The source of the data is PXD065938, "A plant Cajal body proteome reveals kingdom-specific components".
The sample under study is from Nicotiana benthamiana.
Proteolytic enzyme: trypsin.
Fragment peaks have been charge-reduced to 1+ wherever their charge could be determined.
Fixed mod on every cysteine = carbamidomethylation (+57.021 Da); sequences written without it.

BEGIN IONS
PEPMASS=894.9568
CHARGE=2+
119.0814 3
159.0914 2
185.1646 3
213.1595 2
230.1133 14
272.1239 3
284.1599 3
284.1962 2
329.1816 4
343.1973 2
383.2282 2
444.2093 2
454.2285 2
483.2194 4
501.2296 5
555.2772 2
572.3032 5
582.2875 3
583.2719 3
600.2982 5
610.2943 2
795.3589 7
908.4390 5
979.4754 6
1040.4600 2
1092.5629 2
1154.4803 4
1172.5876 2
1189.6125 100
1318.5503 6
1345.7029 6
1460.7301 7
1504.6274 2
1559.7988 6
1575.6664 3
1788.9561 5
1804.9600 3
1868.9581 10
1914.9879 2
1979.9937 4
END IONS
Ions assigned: 795.3589 y6; 908.4390 y7 +L; 979.4754 y8 +A; 1092.5629 y9 +L; 1189.6125 y10 +P; 1345.7029 y12 +GV; 1460.7301 y13 +D; 1559.7988 y14 +V; 230.1133 b2 +TQ; 329.1816 b3 +V; 444.2093 b4 +D; 501.2296 b5 +G; 600.2982 b6 +V; 1172.5876 y10-NH3; 483.2194 b5-H2O; 582.2875 b6-H2O; 583.2719 b6-NH3; 572.3032 a6; 272.1239 int VDG
Rank 1: TQVDGVPLALCQFQGR
P(correct): 99%
Calculated monoisotopic mass: 1787.8989 Da
Intensity explained: 74%
Precursor neutral mass: 1787.899 Da
Residues the ladder does not order: T1-Q2, C11-R16